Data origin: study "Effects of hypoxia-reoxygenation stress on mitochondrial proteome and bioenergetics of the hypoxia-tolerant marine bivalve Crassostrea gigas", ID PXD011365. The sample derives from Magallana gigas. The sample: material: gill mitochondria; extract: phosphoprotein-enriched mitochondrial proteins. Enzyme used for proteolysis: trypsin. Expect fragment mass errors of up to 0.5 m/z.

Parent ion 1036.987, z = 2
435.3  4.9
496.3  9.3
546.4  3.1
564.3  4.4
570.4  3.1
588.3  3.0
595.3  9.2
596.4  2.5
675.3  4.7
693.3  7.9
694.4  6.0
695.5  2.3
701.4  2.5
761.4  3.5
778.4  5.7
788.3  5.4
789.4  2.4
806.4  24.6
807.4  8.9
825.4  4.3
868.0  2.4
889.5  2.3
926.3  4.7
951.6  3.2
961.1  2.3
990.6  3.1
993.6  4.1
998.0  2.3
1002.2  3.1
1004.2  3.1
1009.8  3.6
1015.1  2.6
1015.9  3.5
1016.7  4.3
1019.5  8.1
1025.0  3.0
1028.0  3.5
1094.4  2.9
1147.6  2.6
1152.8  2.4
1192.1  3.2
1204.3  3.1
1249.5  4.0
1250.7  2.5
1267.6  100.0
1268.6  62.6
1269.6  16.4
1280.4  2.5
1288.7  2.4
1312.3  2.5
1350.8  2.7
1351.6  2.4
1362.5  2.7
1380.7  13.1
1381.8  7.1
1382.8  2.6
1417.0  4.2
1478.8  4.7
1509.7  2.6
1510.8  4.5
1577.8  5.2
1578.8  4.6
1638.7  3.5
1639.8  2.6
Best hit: C[Propionamide]FIEEIPDETMVVGTYR
Probability: 0.70
Measured neutral mass: 2071.959 Da
Fragment matches: 435.3 = b3 | 496.3 = y4 | 546.4 = b4-H2O | 564.3 = b4 | 595.3 = y5 | 596.4 = y5 iso1 | 675.3 = b5-H2O | 693.3 = b5 | 694.4 = y6 | 695.5 = y6 iso1 | 778.4 = a6 | 788.3 = b6-H2O | 806.4 = b6 | 825.4 = y7 | 1028.0 = precursor-H2O 2+ | 1147.6 = b9 | 1267.6 = y11 | 1268.6 = y11 iso1 | 1380.7 = y12 | 1381.8 = y12 iso1 | 1478.8 = b12 | 1509.7 = y13 | 1577.8 = b13 | 1578.8 = b13 iso1 | 1638.7 = y14 | 1639.8 = y14 iso1